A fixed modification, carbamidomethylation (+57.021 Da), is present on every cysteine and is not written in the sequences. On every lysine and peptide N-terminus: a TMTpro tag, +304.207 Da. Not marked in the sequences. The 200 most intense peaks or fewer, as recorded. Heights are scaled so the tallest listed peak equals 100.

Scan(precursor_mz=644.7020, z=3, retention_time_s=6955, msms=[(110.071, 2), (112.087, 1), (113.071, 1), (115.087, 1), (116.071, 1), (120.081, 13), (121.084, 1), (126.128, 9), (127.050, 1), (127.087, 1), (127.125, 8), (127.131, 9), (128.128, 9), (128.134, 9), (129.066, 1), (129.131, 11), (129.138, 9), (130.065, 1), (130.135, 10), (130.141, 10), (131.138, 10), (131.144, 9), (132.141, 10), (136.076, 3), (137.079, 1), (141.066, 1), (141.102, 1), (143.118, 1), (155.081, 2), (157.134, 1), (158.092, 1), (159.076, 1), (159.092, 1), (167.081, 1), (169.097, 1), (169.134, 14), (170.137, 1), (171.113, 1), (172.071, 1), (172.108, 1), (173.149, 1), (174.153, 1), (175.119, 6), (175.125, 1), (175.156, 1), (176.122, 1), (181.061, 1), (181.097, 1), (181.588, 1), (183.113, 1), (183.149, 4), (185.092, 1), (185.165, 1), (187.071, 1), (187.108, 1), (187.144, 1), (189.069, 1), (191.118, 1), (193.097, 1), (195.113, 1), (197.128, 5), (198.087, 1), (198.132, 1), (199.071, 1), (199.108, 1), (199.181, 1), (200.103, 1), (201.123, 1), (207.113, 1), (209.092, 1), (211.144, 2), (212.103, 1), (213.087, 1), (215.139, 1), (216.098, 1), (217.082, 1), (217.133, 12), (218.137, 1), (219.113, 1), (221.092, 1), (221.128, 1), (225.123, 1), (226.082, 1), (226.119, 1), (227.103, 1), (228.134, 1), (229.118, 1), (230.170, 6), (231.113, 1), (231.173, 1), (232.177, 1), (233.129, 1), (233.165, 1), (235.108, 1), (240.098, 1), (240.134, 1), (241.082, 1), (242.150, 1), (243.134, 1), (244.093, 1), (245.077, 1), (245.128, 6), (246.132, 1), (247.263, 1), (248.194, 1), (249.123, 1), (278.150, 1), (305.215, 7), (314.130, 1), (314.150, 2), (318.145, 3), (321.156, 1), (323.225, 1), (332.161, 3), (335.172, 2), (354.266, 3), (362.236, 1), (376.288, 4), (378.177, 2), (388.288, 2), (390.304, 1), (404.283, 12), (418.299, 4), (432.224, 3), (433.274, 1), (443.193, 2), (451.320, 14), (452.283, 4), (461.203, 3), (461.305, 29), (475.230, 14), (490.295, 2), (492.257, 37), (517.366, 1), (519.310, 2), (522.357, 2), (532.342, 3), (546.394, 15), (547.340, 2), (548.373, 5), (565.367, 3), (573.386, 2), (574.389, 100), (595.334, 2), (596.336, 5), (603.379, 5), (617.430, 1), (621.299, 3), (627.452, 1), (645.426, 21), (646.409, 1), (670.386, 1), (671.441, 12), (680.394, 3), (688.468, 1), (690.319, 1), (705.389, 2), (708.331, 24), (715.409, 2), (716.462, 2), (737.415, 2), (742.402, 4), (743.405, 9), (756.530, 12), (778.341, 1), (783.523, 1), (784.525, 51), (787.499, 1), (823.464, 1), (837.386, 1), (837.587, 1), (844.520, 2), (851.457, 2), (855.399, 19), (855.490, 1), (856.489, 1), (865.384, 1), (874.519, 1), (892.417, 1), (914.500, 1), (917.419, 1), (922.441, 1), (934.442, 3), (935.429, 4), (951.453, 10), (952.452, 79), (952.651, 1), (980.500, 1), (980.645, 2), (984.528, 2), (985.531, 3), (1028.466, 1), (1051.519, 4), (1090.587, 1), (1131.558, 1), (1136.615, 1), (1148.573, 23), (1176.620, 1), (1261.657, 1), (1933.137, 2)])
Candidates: {"VGLPLPVPFSEPGYR": "very high"}
Modified residues: only the fixed ones | Elemental formula: C86[13C]7H143N19[15N]2O23 | Calculated mass: 1931.0841 Da | Mass error: +0.0 ppm | Share of listed intensity explained: 77% | Cleavages seen: 12 of 14 | Protein's organism: Mus musculus | Measured neutral mass: 1931.084 Da | Order not shown by the fragments: P12-Y14
Annotated peaks: 574.389 (b3) | 952.452 (y8) | 784.525 (b5) | 492.257 (y4) | 461.305 (b2) | 708.331 (y6) | 1148.573 (y10) | 855.399 (y7) | 546.394 (a3) | 475.230 (y4-NH3) | 169.134 (PV-CO internal) | 120.081 (immonium F) | 404.283 (b1) | 217.133 (PF-CO internal) | 756.530 (a5) | 671.441 (b4) | 129.131 (reporter) | 132.141 (reporter) | 130.141 (reporter) | 130.135 (reporter) | 131.138 (reporter) | 129.138 (reporter) | 131.144 (reporter) | 127.131 (reporter) | 128.134 (reporter) | 128.128 (reporter) | 126.128 (reporter) | 127.125 (reporter) | 305.215 (tag ion) | 175.119 (y1) | 245.128 (PF internal) | 197.128 (PV internal) | 1051.519 (y9) | 935.429 (y8-NH3) | 376.288 (a1) | 183.149 (LP-CO internal) | 136.076 (immonium Y) | 461.203 (PFSE internal) | 332.161 (PFS internal) | 621.299 (y5) | 934.442 (y8-H2O) | 318.145 (PGY internal) | 211.144 (LP internal) | 980.645 (b7) | 155.081 (PG internal) | 314.150 (PFS-H2O internal) | 378.177 (y3-NH3) | 218.137 (PF-CO internal isotope) | 321.156 (y2-NH3) | 158.092 (y1-NH3) | 170.137 (PV-CO internal isotope) | 952.651 (a7) | 837.386 (y7-H2O) | 235.108 (FS internal) | 193.097 (GY-CO internal) | 1261.657 (y11) | 690.319 (y6-H2O) | 217.082 (SE internal) | 227.103 (EP internal) | 246.132 (PF internal isotope) | 121.084 (immonium F isotope) | 209.092 (EP-H2O internal) | 198.132 (PV internal isotope) | 199.108 (EP-CO internal) | 207.113 (FS-CO internal) | 199.071 (SE-H2O internal) | 127.087 (PG-CO internal) | 171.113 (GL internal) | 112.087 (immonium R-NH3) | 221.092 (GY internal) | 176.122 (y1 isotope) | 143.118 (GL-CO internal) | 137.079 (immonium Y isotope)

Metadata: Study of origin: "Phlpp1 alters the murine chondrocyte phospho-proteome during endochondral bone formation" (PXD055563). Sample: Mus musculus. Conditions of this sample: material: chondrocytes; extract: total protein (unenriched); fraction: 08. Proteins were subjected to digestion with trypsin. Instrument = Orbitrap Fusion Lumos.